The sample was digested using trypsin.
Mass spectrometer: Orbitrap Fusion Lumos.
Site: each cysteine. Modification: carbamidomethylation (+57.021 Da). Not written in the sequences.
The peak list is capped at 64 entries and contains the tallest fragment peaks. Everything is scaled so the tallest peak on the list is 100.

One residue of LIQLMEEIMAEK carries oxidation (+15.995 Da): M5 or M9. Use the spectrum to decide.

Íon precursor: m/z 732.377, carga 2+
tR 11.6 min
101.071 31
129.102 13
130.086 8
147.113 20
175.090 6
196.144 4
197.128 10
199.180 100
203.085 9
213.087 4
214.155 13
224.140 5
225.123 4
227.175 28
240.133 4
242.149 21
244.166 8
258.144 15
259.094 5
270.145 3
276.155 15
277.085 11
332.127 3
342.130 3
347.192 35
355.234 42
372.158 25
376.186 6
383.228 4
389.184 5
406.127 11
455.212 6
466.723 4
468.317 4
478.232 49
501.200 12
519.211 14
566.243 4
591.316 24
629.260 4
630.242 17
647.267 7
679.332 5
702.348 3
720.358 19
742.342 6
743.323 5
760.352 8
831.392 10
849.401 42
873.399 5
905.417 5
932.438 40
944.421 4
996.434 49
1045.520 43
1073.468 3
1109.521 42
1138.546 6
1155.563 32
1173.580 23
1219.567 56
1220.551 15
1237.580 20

The modification sits at M5, so the peptide is LIQLM(+15.99)EEIMAEK. Compatible with y4+ at 478.232, y5+ at 591.316 and y7+ at 849.401: M5. Not compatible: M9.

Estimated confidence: 99%
Annotation: 101.071 = Q immonium | 129.102 = y1-H2O+ | 130.086 = y1-NH3+ | 147.113 = y1+ | 175.090 = int MA-CO | 199.180 = a2+ | 203.085 = int MA | 214.155 = int IQ-CO | 227.175 = b2+ | 242.149 = int IQ | 258.144 = y2-H2O+ | 259.094 = int EE | 276.155 = y2+ | 277.085 = int M(+15.99)E | 332.127 = int MAE | 347.192 = y3+ | 355.234 = b3+ | 389.184 = int QLM(+15.99) | 406.127 = int M(+15.99)EE | 468.317 = b4+ | 478.232 = y4+ | 519.211 = int LM(+15.99)EE | 591.316 = y5+ | 702.348 = y6-H2O+ | 720.358 = y6+ | 831.392 = y7-H2O+ | 849.401 = y7+ | 932.438 = y8-CH4SO+ | 996.434 = y8+ | 1045.520 = y9-CH4SO+ | 1109.521 = y9+ | 1173.580 = y10-CH4SO+ | 1219.567 = y10-H2O+ | 1220.551 = y10-NH3+ | 1237.580 = y10+